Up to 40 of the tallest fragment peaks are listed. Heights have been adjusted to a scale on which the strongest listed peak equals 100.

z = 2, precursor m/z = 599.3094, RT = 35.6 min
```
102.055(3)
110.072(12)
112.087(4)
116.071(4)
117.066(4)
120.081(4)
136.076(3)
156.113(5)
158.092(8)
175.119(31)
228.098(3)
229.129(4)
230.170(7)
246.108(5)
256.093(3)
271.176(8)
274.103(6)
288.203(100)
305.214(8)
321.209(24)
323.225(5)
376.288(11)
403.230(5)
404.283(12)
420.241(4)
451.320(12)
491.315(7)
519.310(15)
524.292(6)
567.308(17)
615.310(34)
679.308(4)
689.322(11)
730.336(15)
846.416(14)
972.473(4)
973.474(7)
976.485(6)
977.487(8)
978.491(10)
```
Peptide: (+304.21)-VN(+0.98)M(+15.99)EDLR
Chance of being right: 0.99
Modifications: a TMTpro tag on the N-terminus, deamidation on N2 and oxidation on M3 | Precursor mass error: +0.9 ppm | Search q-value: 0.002 | Precursor neutral mass: 1196.604 Da | Order not shown by the fragments: M3-E4
Marked peaks:
y1+ 175.119
y2+ 288.203
y3+ 403.230
y5+ 679.308
b1+ 404.283
b2+ 519.310
y1-NH3+ 158.092
y2-NH3+ 271.176
y5-CH4SO+ 615.310
y6-CH4SO+ 730.336
b5-CH4SO+ 846.416
a1+ 376.288
a2+ 491.315
precursor-CH4SO++ 567.308
immonium E 102.055
immonium R-NH3 112.087
whole tag 305.214

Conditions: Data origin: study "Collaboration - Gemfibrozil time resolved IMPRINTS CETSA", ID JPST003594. The sample derives from Homo sapiens. Time-resolved IMPRINTS-CETSA (thermal shift proteomics) study of PC3 prostate cancer cells treated with 1 mM gemfibrozil, to find proteins whose thermal stability changes over time after treatment. DMSO control and four treatment times (30 min, 2 h, 6 h, 12 h) in three biological replicates were TMT16-multiplexed per heating temperature and fractionated before LC-MS. Recorded for this sample: strain: PC3; fraction: 17. The digestion used trypsin. Spectra were acquired by HCD fragmentation; the instrument was Q Exactive.